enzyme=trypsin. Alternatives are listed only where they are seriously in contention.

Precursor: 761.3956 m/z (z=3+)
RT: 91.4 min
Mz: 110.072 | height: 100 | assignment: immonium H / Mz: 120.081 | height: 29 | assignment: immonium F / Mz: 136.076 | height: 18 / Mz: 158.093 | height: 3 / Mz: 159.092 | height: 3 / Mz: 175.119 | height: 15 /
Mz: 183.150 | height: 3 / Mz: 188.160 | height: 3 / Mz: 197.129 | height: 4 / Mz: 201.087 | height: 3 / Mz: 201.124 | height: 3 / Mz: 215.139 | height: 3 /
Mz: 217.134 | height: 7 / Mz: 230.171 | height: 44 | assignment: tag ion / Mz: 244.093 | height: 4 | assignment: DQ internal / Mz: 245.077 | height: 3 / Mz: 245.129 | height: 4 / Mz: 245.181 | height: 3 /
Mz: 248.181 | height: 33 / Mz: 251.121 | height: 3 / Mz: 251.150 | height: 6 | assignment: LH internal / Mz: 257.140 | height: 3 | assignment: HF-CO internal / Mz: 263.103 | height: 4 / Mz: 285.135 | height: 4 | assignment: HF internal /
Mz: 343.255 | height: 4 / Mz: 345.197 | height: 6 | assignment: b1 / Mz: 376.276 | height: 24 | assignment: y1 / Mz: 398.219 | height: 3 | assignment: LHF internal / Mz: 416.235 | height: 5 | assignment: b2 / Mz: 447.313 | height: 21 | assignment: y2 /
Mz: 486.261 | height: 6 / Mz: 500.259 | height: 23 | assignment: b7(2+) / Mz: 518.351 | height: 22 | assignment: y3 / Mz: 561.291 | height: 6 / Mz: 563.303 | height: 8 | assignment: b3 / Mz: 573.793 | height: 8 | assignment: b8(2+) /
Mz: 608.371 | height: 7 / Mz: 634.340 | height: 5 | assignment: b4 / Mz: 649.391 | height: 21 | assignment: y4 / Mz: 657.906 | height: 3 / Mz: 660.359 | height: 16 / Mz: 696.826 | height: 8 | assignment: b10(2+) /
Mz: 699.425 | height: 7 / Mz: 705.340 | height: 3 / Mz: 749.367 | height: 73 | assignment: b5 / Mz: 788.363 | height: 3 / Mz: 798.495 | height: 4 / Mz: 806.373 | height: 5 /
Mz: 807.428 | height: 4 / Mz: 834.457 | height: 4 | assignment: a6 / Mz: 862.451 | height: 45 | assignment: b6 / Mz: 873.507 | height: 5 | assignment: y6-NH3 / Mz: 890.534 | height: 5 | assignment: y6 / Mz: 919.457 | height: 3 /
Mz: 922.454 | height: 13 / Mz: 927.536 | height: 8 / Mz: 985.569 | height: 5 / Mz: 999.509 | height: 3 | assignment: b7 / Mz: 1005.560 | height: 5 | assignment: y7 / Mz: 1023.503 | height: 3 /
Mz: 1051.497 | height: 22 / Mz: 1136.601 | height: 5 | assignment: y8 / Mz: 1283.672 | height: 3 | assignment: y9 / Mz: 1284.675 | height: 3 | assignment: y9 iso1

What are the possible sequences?
- [TMT6plex]-DAFADLHFMDQLMAAK[TMT6plex] | 99%

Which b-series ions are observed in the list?
b1, b2, b3, b4, b5, b6, b7, b8 and b10.

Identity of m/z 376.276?
The peak at m/z 376.276 is y1: the last residue (K), charge 1+.

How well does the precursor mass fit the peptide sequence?
That is an error of +0.4 ppm, since the calculated m/z is 761.3953.

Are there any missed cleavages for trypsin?
No missed cleavages.